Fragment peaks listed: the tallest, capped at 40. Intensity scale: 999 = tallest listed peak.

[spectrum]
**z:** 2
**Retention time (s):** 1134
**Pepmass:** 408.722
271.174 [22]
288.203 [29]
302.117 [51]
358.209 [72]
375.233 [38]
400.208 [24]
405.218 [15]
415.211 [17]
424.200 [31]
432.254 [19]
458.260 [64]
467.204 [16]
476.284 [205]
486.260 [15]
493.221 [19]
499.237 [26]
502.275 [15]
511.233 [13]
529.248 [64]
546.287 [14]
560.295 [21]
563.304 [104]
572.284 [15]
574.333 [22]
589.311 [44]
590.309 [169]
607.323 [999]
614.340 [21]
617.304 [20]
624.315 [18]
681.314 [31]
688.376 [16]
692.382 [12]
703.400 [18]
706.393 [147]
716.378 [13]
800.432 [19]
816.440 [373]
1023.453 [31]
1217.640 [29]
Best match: unassigned

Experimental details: Sampled organism(s): Flavobacterium johnsoniae. Peptides were produced with trypsin as the protease. The spectra were recorded on timsTOF Pro.